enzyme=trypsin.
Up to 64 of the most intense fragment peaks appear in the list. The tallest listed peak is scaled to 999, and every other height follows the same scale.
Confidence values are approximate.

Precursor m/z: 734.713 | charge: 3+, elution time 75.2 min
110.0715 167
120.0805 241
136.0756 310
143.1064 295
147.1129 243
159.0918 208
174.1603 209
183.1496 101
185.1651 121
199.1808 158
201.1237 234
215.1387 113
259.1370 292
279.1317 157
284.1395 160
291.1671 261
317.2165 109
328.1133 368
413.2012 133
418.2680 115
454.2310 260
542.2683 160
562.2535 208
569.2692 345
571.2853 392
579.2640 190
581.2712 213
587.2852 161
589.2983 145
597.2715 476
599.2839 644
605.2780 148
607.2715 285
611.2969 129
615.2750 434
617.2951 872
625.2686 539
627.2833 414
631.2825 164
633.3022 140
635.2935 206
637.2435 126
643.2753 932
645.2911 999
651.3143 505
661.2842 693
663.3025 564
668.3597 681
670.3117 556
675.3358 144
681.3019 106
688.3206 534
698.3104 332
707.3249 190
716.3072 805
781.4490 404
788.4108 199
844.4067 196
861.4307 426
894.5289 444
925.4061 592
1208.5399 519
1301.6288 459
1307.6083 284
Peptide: DLSM[Oxidation]VILLPDDIQDEATGLK
Reliability: 0.90
Bond coverage: 8 of 19
Measured neutral mass: 2201.117 Da
Residues the ladder does not order: D1-V5, P9-I12, Q13-A16, G18-L19
Peak identities:
651.3143  y12^2+
1301.6288  y12
861.4307  y8
147.1129  y1
201.1237  a2
562.2535  b5
788.4108  b7
844.4067  y8-NH3
675.3358  b6
418.2680  y4
317.2165  y3